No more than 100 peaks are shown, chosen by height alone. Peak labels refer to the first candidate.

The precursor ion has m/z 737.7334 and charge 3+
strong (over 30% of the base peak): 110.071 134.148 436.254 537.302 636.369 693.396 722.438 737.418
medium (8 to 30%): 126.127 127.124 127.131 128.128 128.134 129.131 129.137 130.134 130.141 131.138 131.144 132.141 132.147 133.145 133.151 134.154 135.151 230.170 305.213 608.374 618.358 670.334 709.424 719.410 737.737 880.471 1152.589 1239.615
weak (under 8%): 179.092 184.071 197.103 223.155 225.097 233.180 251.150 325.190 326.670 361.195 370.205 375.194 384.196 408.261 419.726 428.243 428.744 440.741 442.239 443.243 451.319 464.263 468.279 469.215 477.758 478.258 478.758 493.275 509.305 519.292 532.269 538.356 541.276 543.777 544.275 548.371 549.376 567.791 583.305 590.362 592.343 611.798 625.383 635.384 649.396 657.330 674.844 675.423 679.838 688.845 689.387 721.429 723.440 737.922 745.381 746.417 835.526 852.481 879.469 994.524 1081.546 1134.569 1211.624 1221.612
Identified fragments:
| m/z | ion |
|---|---|
| 451.319 | y1 |
| 538.356 | y2 |
| 625.383 | y3 |
| 722.438 | y4 |
| 835.526 | y5 |
| 468.279 | b1 |
| 583.305 | b2 |
| 670.334 | b3 |
| 880.471 | b5 |
| 994.524 | b6 |
| 1081.546 | b7 |
| 1152.589 | b8 |
| 1239.615 | b9 |
| 688.845 | b10++ |
| 745.381 | b11++ |
| 1134.569 | b8-H2O |
| 1221.612 | b9-H2O |
| 679.838 | b10-H2O++ |
| 852.481 | a5 |
| 1211.624 | a9 |
| 737.737 | precursor+++ |
| 110.071 | immonium H |
| 305.213 | intact tag |
| 126.127 | tag reporter |
| 127.124 | tag reporter |
| 127.131 | tag reporter |
| 128.128 | tag reporter |
| 128.134 | tag reporter |
| 129.131 | tag reporter |
| 129.137 | tag reporter |
| 130.134 | tag reporter |
| 130.141 | tag reporter |
| 131.138 | tag reporter |
| 131.144 | tag reporter |
| 132.141 | tag reporter |
| 132.147 | tag reporter |
| 133.145 | tag reporter |
| 133.151 | tag reporter |
| 134.148 | tag reporter |
| 134.154 | tag reporter |
| 135.151 | tag reporter |
| 723.440 | y4 isotope |
Ranked matches:
1. (+304.21)-YDSPINSASHIPSSK(+304.21) (almost certain, 99%)
Formula: C85[13C]14H157N21[15N]4O31 | Error: -2.0 ppm | Share of listed intensity explained: 53% | Bond coverage: 13 of 14 | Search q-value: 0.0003 | Source protein: Actin-binding LIM protein 1 (ABLIM1, O14639) | Precursor neutral mass: 2210.178 Da | Order not shown by the fragments: P4-I5

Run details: Source organism: Homo sapiens. Recorded for this sample: run type: fraction series; material: spinal cord tissue; extract: high-pH reversed-phase peptide fraction; fraction: 87. Digestion protease: trypsin. Which instrument and fragmentation? Orbitrap Astral and HCD.